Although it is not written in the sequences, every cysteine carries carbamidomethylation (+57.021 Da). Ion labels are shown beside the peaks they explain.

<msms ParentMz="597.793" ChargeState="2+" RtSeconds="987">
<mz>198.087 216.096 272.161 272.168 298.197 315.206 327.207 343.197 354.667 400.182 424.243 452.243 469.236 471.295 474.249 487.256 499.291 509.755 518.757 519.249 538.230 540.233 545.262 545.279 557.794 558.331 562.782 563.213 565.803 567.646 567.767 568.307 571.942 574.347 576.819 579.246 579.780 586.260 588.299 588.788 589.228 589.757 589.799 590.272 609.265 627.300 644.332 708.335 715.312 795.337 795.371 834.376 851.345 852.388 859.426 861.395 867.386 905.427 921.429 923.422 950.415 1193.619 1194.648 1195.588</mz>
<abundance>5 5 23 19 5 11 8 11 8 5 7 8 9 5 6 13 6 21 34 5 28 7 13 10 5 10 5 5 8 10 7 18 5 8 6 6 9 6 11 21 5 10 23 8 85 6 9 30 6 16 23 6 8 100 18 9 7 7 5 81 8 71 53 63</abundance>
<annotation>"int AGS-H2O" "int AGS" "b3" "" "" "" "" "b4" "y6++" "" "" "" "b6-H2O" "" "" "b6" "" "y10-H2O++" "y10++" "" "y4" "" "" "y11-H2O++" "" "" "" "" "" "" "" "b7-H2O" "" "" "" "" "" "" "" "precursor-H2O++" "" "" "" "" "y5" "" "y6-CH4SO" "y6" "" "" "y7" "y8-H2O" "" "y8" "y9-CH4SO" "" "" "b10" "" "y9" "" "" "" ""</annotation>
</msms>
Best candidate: SALAGSVATM[Oxidation]DR
Confidence: 99%
Close rivals: nothing close
Modifications: oxidation on M10; Elemental formula: C47H83N15O19S; Theoretical neutral mass: 1193.5710 Da; Intensity explained: 53%; Cleavages seen: 8 of 11; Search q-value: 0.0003; Stretches of unproven order: S1-A2, T9-M10, D11-R12

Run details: Proteins were cut into peptides with trypsin. MS instrument: timsTOF Pro.